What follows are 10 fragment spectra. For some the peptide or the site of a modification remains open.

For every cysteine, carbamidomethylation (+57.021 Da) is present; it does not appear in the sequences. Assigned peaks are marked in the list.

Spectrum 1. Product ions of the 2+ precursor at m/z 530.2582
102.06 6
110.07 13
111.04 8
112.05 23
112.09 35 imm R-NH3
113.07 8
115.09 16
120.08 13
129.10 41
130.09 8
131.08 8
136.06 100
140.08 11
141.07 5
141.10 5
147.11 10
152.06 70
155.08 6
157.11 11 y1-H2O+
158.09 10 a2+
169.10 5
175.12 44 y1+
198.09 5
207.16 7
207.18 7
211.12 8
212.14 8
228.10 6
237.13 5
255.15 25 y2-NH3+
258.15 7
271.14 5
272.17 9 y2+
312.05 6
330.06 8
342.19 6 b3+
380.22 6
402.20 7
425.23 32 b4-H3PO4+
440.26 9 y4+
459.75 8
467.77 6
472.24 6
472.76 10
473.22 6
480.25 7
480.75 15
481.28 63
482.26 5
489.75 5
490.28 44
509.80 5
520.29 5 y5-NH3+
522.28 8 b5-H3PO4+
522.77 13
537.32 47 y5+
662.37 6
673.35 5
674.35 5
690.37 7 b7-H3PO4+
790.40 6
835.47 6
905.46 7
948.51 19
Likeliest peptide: ANRT(ph)PPAPR
Est. probability: 0.90
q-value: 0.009 | Taxon: Neurospora crassa

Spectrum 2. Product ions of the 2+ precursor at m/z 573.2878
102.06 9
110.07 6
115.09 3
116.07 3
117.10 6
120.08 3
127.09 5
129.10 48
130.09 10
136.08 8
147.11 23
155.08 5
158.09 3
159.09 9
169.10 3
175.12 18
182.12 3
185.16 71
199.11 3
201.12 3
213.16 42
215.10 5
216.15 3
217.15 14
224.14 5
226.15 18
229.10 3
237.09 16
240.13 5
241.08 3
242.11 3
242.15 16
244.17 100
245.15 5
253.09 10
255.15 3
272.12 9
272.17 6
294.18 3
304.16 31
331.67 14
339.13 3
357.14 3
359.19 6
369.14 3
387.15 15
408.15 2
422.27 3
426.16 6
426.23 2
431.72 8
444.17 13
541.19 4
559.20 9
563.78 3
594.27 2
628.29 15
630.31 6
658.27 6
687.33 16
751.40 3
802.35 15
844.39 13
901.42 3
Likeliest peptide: no confident match

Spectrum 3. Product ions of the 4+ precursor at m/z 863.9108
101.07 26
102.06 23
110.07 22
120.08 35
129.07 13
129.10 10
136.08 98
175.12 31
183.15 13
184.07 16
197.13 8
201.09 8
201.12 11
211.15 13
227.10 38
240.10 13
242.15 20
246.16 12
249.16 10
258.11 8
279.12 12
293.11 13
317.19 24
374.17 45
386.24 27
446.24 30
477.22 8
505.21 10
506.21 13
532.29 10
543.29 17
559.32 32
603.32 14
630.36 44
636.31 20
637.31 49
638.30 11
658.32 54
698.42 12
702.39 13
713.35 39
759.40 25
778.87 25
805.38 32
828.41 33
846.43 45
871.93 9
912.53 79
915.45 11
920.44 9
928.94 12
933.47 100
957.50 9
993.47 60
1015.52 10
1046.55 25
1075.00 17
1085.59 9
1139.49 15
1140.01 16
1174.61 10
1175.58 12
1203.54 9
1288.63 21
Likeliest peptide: none found

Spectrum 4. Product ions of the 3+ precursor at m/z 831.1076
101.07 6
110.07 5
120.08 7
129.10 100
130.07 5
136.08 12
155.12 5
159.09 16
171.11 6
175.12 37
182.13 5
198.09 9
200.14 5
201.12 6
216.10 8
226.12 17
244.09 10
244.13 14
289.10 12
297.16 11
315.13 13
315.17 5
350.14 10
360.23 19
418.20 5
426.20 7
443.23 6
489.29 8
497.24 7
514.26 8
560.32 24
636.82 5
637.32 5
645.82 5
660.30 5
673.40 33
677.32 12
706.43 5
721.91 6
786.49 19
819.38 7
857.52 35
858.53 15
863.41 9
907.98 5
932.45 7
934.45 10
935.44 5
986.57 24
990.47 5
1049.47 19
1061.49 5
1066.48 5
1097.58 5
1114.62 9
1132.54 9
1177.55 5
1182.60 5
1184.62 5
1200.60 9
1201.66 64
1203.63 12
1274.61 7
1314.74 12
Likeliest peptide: none found

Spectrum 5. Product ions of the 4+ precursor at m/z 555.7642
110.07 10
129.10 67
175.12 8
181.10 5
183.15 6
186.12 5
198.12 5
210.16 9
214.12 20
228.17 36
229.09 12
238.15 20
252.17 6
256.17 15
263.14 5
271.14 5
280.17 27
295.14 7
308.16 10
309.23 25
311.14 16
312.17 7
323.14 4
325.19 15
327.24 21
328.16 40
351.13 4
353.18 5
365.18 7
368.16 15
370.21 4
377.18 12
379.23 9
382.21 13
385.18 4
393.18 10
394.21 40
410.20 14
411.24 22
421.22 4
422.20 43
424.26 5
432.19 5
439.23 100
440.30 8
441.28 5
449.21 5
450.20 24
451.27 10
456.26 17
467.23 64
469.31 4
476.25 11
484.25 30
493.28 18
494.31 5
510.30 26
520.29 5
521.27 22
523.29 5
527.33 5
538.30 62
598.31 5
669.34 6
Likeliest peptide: not identified

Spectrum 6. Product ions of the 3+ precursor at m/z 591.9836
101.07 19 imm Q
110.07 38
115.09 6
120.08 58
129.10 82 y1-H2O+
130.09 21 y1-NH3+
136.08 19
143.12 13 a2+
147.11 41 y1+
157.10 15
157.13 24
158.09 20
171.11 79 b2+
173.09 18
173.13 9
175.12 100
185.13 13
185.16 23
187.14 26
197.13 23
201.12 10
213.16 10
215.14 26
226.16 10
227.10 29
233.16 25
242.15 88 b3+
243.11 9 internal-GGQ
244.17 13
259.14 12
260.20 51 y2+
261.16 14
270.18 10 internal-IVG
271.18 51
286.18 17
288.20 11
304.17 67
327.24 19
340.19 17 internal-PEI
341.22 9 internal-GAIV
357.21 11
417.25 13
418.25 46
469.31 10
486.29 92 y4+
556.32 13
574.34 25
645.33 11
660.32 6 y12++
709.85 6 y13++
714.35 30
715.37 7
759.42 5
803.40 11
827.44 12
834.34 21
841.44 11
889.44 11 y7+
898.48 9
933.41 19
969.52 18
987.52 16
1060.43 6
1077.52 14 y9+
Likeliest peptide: LGAIVGGQTSCKDPEIK as its M+1 isotope
Est. probability: 0.90

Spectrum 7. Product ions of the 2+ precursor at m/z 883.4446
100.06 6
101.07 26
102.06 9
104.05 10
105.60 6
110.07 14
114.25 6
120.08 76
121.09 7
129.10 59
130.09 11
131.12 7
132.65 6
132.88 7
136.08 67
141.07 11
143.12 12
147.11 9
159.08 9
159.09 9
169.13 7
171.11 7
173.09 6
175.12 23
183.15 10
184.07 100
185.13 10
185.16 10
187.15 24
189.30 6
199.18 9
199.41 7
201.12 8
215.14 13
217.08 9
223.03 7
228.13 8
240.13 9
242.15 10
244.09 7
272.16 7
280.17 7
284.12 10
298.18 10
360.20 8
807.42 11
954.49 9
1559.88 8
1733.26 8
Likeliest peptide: none found

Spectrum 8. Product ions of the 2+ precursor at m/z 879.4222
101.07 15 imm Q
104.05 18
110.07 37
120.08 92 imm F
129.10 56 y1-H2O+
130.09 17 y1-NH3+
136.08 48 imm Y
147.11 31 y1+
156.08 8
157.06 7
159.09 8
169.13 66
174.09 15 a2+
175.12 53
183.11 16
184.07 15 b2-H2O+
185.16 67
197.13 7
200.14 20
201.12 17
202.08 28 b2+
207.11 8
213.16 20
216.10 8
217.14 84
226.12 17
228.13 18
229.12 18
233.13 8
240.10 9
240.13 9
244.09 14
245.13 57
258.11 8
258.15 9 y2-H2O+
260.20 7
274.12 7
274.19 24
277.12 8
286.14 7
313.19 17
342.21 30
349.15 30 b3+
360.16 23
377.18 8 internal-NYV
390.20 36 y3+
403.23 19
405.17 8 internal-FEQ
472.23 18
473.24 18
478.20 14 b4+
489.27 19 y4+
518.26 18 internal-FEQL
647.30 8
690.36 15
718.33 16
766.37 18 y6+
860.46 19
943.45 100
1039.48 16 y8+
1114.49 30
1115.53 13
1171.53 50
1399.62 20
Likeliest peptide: NSFEQLCINYVNEK
Est. probability: 0.90
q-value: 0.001 | Taxon: Neurospora crassa

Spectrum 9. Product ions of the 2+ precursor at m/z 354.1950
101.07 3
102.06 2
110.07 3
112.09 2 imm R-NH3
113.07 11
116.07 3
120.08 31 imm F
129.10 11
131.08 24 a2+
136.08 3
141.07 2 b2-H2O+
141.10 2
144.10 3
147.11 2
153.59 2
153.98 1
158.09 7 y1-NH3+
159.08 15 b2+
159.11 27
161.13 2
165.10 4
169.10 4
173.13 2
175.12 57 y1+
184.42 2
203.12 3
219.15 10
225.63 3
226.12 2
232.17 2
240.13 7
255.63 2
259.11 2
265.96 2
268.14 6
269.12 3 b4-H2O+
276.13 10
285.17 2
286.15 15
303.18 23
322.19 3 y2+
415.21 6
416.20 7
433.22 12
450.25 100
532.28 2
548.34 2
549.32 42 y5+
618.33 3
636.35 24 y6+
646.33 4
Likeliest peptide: ASGAVFR
Est. probability: 0.40

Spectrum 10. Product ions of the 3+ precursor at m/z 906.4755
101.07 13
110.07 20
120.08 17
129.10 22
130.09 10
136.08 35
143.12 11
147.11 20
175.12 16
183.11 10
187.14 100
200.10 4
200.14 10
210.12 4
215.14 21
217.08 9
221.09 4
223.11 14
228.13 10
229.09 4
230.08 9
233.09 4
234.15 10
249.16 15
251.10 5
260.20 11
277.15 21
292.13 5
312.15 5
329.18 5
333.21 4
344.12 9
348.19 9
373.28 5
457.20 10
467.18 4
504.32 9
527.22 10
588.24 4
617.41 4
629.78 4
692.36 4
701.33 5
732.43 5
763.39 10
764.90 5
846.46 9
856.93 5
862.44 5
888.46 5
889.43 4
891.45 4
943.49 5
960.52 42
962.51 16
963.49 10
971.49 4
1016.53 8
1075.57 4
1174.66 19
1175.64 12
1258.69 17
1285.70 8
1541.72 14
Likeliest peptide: none found

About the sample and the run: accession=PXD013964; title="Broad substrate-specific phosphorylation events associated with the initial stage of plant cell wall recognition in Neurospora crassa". Sample species: Neurospora crassa. Digestion enzyme: trypsin. MS instrument: Q Exactive.